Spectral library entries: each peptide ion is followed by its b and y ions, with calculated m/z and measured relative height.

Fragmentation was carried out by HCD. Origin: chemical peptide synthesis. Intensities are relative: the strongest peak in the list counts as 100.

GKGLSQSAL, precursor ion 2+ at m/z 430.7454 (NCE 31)
[132.102] 100 <y1> / [186.124] 18 <b2> / [203.139] 28 <y2> / [243.145] 4 <b3> / [286.164] 3 <b6^2> / [290.171] 6 <y3> /
[329.680] 4 <b7^2> / [356.229] 12 <b4> / [443.261] 9 <b5> / [571.320] 15 <b6> / [618.346] 2 <y6> / [658.352] 28 <b7> /
[729.389] 25 <b8>

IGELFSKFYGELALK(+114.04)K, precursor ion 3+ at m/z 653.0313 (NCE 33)
[147.113] 27 <y1> / [171.113] 48 <b2> / [300.155] 79 <b3> / [389.251] 42 <y2> / [413.239] 10 <b4> / [502.335] 52 <y3> /
[573.372] 52 <y4> / [655.877] 19 <y10^2> / [686.456] 29 <y5> / [699.393] 33 <y11^2> / [772.927] 50 <y12^2> / [775.435] 10 <b7> /
[815.499] 20 <y6> / [829.469] 39 <y13^2> / [872.520] 47 <y7> / [893.991] 25 <y14^2> / [922.503] 100 <b8> / [1035.583] 41 <y8> /
[1085.567] 13 <b9> / [1182.652] 37 <y9> / [1271.631] 15 <b11>

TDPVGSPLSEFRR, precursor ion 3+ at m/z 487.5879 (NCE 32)
[175.119] 7 <y1> / [217.082] 10 <b2> / [239.648] 2 <y3^2> / [452.754] 11 <y7^2> / [478.288] 3 <y3> / [496.270] 5 <y8^2> /
[524.780] 100 <y9^2> / [574.315] 52 <y10^2> / [622.841] 72 <y11^2> / [904.500] 2 <y7> / [1048.553] 2 <y9>

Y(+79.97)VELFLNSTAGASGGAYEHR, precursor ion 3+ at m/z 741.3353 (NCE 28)
[175.119] 14 <y1> / [312.178] 9 <y2> / [343.105] 77 <b2> / [438.702] 8 <y8^2> / [441.220] 6 <y3> / [472.148] 33 <b3> /
[585.232] 8 <b4> / [588.773] 13 <y12^2> / [632.289] 31 <y13^2> / [689.311] 45 <y14^2> / [732.342] 14 <y6> / [745.853] 55 <y15^2> /
[789.364] 30 <y7> / [819.387] 100 <y16^2> / [875.929] 58 <y17^2> / [876.396] 54 <y8> / [940.450] 40 <y18^2> / [947.433] 12 <y9> /
[1004.454] 43 <y10> / [1075.492] 33 <y11>

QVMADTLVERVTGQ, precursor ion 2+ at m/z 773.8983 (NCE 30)
[147.076] 48 <y1> / [204.098] 17 <y2> / [228.134] 72 <b2> / [305.146] 13 <y3> / [359.175] 23 <b3> / [430.212] 5 <b4> /
[560.315] 26 <y5> / [572.295] 4 <b10^2> / [672.353] 5 <b12^2> / [689.358] 46 <y6> / [759.371] 4 <b7> / [788.426] 69 <y7> /
[901.510] 40 <y8> / [1002.558] 54 <y9> / [1117.585] 56 <y10> / [1143.583] 4 <b10> / [1188.622] 52 <y11> / [1242.651] 8 <b11> /
[1319.662] 100 <y12> / [1400.720] 5 <b13> / [1418.731] 6 <y13>

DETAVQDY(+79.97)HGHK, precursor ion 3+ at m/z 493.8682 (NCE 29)
[147.113] 43 <y1> / [245.077] 57 <b2> / [341.193] 7 <y3> / [346.124] 18 <b3> / [361.145] 7 <y5^2> / [418.658] 5 <y6^2> /
[482.687] 27 <y7^2> / [532.221] 88 <y8^2> / [567.740] 76 <y9^2> / [618.264] 100 <y10^2> / [721.282] 8 <y5> / [836.309] 35 <y6> /
[964.367] 16 <y7> / [1063.436] 7 <y8>

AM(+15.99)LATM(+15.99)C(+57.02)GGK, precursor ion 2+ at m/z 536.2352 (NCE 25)
[204.134] 2 <y2> / [219.080] 61 <b2> / [261.156] 3 <y3> / [332.164] 34 <b3> / [403.201] 11 <b4> / [421.186] 6 <y4> /
[427.199] 6 <y8^2> / [500.717] 20 <y9^2> / [568.222] 8 <y5> / [669.269] 37 <y6> / [740.307] 58 <y7> / [853.391] 100 <y8>